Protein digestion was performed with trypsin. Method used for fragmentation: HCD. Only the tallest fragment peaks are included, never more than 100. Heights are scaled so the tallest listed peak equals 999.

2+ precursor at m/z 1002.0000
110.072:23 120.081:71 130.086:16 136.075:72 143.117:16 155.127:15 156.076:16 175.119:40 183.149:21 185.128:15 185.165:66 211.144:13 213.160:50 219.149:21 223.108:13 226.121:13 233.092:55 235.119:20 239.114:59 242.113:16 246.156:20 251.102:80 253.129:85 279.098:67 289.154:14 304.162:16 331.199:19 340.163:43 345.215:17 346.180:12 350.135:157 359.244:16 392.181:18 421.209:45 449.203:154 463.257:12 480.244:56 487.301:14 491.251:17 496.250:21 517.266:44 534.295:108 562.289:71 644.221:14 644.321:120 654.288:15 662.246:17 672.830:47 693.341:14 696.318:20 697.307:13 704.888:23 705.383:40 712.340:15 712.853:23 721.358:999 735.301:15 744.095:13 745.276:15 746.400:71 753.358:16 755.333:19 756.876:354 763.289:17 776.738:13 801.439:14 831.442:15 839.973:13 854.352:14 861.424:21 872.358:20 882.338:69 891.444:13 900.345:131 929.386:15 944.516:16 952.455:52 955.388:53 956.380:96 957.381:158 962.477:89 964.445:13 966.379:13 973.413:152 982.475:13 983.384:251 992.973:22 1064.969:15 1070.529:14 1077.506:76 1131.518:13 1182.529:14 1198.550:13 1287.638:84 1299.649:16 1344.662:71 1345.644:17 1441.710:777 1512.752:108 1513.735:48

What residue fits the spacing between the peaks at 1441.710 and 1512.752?
Gap: 71.042 | Match: alanine (A) | Residue mass: 71.037

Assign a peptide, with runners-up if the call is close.
VLN[Deamidated]YAPGPLDTDMQQLAR - almost certain, 99%

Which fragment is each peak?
[(136.075, "imm Y"), (175.119, "y(1)"), (183.149, "internal PL-CO"), (185.128, "internal LA"), (185.165, "a(2)"), (211.144, "internal PL"), (213.160, "b(2)"), (226.121, "internal APG"), (246.156, "y(2)"), (251.102, "internal N[Deamidated]Y-CO"), (279.098, "internal N[Deamidated]Y"), (350.135, "internal N[Deamidated]YA"), (359.244, "y(3)"), (392.181, "internal LN[Deamidated]Y"), (463.257, "a(4)"), (480.244, "internal PGPLD"), (487.301, "y(4)"), (491.251, "b(4)"), (534.295, "a(5)"), (562.289, "b(5)"), (644.321, "y(11)++"), (672.830, "y(12)++"), (712.853, "y(13)-NH3++"), (721.358, "y(13)++"), (746.400, "y(6)"), (756.876, "y(14)++"), (861.424, "y(7)"), (952.455, "y(17)++"), (962.477, "y(8)"), (1077.506, "y(9)"), (1287.638, "y(11)"), (1344.662, "y(12)"), (1441.710, "y(13)"), (1512.752, "y(14)")]

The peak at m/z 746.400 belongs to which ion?
The peak at m/z 746.400 belongs to y(6), i.e. the last 6 residues (MQQLAR), charge 1+.

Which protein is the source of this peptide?
Sepiapterin reductase (SPR, P35270), residues 193 to 210.

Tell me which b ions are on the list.
b2, b4 and b5.

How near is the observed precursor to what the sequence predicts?
Calculation gives m/z 1001.9988, hence an error of +1.2 ppm.